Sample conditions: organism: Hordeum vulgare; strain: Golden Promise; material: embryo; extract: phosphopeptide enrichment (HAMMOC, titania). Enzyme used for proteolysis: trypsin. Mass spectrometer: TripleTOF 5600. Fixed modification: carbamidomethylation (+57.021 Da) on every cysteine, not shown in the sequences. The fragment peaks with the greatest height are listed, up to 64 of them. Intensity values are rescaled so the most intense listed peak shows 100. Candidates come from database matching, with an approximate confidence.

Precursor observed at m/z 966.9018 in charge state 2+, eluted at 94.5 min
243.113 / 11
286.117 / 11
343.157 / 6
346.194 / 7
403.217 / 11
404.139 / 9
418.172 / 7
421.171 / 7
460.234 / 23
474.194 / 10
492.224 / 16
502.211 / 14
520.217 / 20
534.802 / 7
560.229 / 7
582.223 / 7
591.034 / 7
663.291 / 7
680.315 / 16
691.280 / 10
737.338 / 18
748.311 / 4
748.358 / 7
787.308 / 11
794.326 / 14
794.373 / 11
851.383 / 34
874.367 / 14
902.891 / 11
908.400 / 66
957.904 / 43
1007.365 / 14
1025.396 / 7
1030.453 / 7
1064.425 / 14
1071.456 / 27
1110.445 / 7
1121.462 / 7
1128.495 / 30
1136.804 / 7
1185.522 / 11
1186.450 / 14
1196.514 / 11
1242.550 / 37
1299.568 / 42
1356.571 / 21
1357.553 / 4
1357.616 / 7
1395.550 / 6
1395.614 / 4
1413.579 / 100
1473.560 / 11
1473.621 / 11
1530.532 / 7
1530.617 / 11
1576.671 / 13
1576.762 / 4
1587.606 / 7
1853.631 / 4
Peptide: AGGGGGYGGGGGGYGGGGGYGGGGGR - very strong, 99%
Mods: none
Monoisotopic mass: 1931.7895 Da
Bonds covered: 19 of 25
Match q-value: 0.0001
Measured neutral mass: 1931.789 Da
Residues the ladder does not order: A1-G2, G19-Y20, G23-R26
Fragment assignments:
243.113 / 11 <b4>
286.117 / 11 <none>
343.157 / 6 <none>
346.194 / 7 <none>
403.217 / 11 <none>
404.139 / 9 <none>
418.172 / 7 <none>
421.171 / 7 <none>
460.234 / 23 <y6>
474.194 / 10 <none>
492.224 / 16 <a7>
502.211 / 14 <b7-H2O>
520.217 / 20 <b7>
534.802 / 7 <none>
560.229 / 7 <none>
582.223 / 7 <none>
591.034 / 7 <none>
663.291 / 7 <y8-NH3>
680.315 / 16 <y8>
691.280 / 10 <b10>
737.338 / 18 <y9>
748.311 / 4 <b11>
748.358 / 7 <none>
787.308 / 11 <b12-H2O>
794.326 / 14 <none>
794.373 / 11 <y10>
851.383 / 34 <y11>
874.367 / 14 <y23^2>
902.891 / 11 <y24^2>
908.400 / 66 <y12>
957.904 / 43 <precursor-H2O^2>
1007.365 / 14 <none>
1025.396 / 7 <b14>
1030.453 / 7 <none>
1064.425 / 14 <b15-H2O>
1071.456 / 27 <y13>
1110.445 / 7 <none>
1121.462 / 7 <b16-H2O>
1128.495 / 30 <y14>
1136.804 / 7 <none>
1185.522 / 11 <y15>
1186.450 / 14 <none>
1196.514 / 11 <none>
1242.550 / 37 <y16>
1299.568 / 42 <y17>
1356.571 / 21 <y18>
1357.553 / 4 <none>
1357.616 / 7 <none>
1395.550 / 6 <none>
1395.614 / 4 <none>
1413.579 / 100 <y19>
1473.560 / 11 <b20>
1473.621 / 11 <none>
1530.532 / 7 <none>
1530.617 / 11 <b21>
1576.671 / 13 <y20>
1576.762 / 4 <none>
1587.606 / 7 <b22>
1853.631 / 4 <none>